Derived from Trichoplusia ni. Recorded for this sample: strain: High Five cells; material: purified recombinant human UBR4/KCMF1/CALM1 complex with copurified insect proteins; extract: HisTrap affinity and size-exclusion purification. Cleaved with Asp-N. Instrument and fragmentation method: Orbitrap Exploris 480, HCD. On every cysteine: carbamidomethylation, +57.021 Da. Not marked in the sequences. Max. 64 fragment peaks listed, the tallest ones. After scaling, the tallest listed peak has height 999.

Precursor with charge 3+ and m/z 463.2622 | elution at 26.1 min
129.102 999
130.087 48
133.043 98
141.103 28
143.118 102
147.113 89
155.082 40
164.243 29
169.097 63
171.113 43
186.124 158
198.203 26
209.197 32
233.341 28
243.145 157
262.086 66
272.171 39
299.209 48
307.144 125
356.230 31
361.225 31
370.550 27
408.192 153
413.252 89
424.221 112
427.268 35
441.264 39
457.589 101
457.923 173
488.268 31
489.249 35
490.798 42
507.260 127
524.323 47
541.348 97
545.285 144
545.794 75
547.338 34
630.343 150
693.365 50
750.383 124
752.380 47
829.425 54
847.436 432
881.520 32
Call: KGIGGKPGSVVTCK
Confidence: confident
PTMs: only the fixed ones; Chemical formula: C59H106N18O18S; Theoretical neutral mass: 1386.7653 Da; Precursor error: -0.4 ppm; Explained intensity: 87%; Neutral mass: 1386.765 Da; Order not fixed by the main ion series: S9-V10
Fragment ions: y1-H2O = 129.102, y8 = 847.436, b2 = 186.124, int GGK = 243.145, y3 = 408.192, y13^2 = 630.343, y11^2 = 545.285, y4 = 507.260, y2 = 307.144, y7 = 750.383, y8^2 = 424.221, int GI-CO = 143.118, precursor-NH3^3 = 457.589, immonium C(cam) = 133.043, b6 = 541.348, b5 = 413.252, y1 = 147.113, int TC = 262.086, b2-NH3 = 169.097, y8-H2O = 829.425, y6 = 693.365, y1-NH3 = 130.087, b3 = 299.209, b6-NH3 = 524.323, int GI = 171.113, b11^2 = 490.798, int PG = 155.082, b10^2 = 441.264, y4-H2O = 489.249, b10 = 881.520, y9^2 = 488.268, b4 = 356.230, b3-H2O^2 = 141.103